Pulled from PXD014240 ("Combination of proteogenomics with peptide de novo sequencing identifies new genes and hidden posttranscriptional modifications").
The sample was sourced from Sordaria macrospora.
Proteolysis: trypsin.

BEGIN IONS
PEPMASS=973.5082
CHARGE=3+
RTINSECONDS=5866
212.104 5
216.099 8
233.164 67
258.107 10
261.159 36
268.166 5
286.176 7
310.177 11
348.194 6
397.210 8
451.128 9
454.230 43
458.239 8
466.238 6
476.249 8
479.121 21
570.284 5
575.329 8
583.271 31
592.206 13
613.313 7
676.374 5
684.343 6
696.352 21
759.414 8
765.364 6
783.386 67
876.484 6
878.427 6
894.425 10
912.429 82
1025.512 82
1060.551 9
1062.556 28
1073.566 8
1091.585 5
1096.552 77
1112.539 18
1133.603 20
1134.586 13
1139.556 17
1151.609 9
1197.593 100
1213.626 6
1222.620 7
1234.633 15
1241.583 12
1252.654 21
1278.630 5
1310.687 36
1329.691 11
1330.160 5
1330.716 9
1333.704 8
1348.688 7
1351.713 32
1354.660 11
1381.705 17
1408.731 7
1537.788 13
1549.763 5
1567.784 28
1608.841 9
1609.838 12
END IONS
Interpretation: FISQPNIHLTTVGEALTALESIEGSYK
Probability: 0.99
Theoretical neutral mass: 2917.5073 Da | Explained intensity: 80% | Backbone bonds with an ion: 19 of 26 | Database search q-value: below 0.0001 | Organism: Sordaria macrospora | Observed mass: 2917.503 Da | Order not fixed by the main ion series: F1-I2, P5-T10, Y26-K27
Peak identities:
m/z 1197.593: y11
m/z 912.429: y8
m/z 1025.512: y9
m/z 1096.552: y10
m/z 783.386: y7
m/z 233.164: a2
m/z 454.230: y4
m/z 1310.687: y12
m/z 261.159: b2
m/z 1351.713: b12
m/z 583.271: y5
m/z 1567.784: y15
m/z 1252.654: b11
m/z 696.352: y6
m/z 1133.603: b10-18
m/z 1381.705: y13
m/z 1134.586: b10-17
m/z 1537.788: b14
m/z 1609.838: b15+i
m/z 1329.691: y25^2
m/z 310.177: y2
m/z 258.107: internal GEA
m/z 894.425: y8-18
m/z 1608.841: b15
m/z 1151.609: b10
m/z 216.099: internal SQ
m/z 1333.704: b12-18
m/z 458.239: b4-18
m/z 397.210: y3
m/z 575.329: internal PNIHL
m/z 476.249: b4
m/z 1408.731: b13
m/z 286.176: internal ALT
m/z 1213.626: y23-17^2
m/z 765.364: y7-18
m/z 348.194: b3
m/z 212.104: internal PN
m/z 676.374: b12^2
m/z 1549.763: y15-18
m/z 268.166: internal ALT-18